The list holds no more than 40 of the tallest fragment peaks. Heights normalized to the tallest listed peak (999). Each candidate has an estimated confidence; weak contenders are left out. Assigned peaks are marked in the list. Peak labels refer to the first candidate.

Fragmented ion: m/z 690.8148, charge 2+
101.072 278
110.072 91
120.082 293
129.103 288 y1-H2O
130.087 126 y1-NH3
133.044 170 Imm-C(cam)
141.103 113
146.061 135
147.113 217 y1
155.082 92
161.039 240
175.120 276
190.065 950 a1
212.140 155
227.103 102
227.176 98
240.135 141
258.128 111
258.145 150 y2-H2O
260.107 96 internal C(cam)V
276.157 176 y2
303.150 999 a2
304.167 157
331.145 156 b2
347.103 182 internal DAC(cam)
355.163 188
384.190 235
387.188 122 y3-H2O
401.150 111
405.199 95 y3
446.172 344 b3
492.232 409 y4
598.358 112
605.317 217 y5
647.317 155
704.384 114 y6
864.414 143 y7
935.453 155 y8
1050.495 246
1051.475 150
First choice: (cam)-C(cam)LDAC(cam)VISEEK
Conf.: 70%
Other contenders: something unlisted 30%
Observed mass: 1379.615 Da

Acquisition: The origin of the sample is Equus caballus. Sample details: material: synovial fluid; extract: ProteoMiner depleted. The proteins underwent trypsin digestion. MS used: Q Exactive.